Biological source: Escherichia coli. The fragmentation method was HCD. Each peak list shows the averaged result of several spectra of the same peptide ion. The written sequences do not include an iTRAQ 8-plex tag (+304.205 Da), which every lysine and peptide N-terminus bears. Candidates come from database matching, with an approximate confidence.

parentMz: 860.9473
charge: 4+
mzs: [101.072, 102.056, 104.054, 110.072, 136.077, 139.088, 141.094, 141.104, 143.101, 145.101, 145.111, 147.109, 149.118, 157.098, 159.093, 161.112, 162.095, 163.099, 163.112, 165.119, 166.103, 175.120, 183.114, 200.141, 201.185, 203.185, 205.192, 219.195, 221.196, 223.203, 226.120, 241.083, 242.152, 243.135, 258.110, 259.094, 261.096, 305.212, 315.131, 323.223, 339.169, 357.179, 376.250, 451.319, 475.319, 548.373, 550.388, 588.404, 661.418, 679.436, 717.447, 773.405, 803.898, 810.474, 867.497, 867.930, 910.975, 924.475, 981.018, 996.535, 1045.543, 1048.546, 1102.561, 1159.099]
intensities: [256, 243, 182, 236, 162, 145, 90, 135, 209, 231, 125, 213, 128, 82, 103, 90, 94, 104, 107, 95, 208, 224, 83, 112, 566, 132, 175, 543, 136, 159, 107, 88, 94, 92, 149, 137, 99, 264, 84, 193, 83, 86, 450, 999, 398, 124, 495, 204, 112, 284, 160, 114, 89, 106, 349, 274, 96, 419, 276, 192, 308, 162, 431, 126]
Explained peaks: 451.319 y1, 550.388 y2, 679.436 y3, 810.474 y4, 867.497 y5, 996.535 y6, 376.250 b1, 475.319 b2, 588.404 b3, 717.447 b4, 1048.546 b7, 803.898 b12(2+), 867.930 b13(2+), 924.475 b14(2+), 981.018 b15(2+), 1045.543 b16(2+), 1102.561 b17(2+), 1159.099 b18(2+), 661.418 y3-H2O, 242.152 int(QL), 243.135 int(IE), 258.110 int(QE), 261.096 int(ME), 315.131 int(QEG), 357.179 int(DQL), 101.072 imm. Q, 102.056 imm. E, 104.054 imm. M, 305.212 cleaved tag
Assignment: AVIESEN(deam)SAERDQLLENLQEGMEVK
Certainty: high
Calculated mass: 3439.7602 Da
Matched intensity: 57%
Backbone bonds with an ion: 18 of 24